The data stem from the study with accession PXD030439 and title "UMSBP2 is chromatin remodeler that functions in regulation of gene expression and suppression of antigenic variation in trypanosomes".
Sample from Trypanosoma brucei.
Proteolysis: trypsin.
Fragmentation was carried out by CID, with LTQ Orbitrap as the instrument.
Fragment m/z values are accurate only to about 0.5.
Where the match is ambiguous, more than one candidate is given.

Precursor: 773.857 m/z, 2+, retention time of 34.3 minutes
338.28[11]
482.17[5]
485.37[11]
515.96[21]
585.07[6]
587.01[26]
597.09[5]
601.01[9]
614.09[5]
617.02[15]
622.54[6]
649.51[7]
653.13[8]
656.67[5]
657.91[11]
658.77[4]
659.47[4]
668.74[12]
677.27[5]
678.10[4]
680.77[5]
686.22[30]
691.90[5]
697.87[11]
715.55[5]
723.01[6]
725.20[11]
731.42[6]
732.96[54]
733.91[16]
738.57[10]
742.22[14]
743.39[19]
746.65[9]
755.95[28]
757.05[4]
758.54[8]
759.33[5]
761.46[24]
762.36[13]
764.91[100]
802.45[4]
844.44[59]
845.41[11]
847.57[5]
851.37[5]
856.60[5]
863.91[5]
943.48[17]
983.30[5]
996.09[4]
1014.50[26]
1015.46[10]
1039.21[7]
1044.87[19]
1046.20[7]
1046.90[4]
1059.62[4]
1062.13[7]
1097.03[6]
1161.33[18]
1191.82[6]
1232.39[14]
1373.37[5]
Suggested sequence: QWAM[Oxidation]AVTEEFYR - high
Modified residues: oxidation on M4
Formula: C70H99N17O21S
Backbone bonds with an ion: 7 of 11
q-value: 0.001
Neutral mass: 1545.699 Da
Residues the ladder does not order: Q1-W2, A3-M4, Y11-R12
Annotated peaks:
338.28[11] (y2)
482.17[5] (?)
485.37[11] (y3)
515.96[21] (?)
585.07[6] (?)
587.01[26] (?)
597.09[5] (?)
601.01[9] (?)
614.09[5] (?)
617.02[15] (y10++)
622.54[6] (?)
649.51[7] (?)
653.13[8] (?)
656.67[5] (?)
657.91[11] (?)
658.77[4] (?)
659.47[4] (?)
668.74[12] (?)
677.27[5] (?)
678.10[4] (?)
680.77[5] (?)
686.22[30] (?)
691.90[5] (?)
697.87[11] (?)
715.55[5] (?)
723.01[6] (?)
725.20[11] (?)
731.42[6] (?)
732.96[54] (?)
733.91[16] (?)
738.57[10] (?)
742.22[14] (?)
743.39[19] (y5)
746.65[9] (?)
755.95[28] (?)
757.05[4] (?)
758.54[8] (?)
759.33[5] (?)
761.46[24] (?)
762.36[13] (?)
764.91[100] (precursor-H2O++)
802.45[4] (?)
844.44[59] (y6)
845.41[11] (y6 iso1)
847.57[5] (?)
851.37[5] (?)
856.60[5] (?)
863.91[5] (?)
943.48[17] (y7)
983.30[5] (?)
996.09[4] (?)
1014.50[26] (y8)
1015.46[10] (y8 iso1)
1039.21[7] (?)
1044.87[19] (?)
1046.20[7] (?)
1046.90[4] (?)
1059.62[4] (?)
1062.13[7] (?)
1097.03[6] (?)
1161.33[18] (?)
1191.82[6] (?)
1232.39[14] (?)
1373.37[5] (?)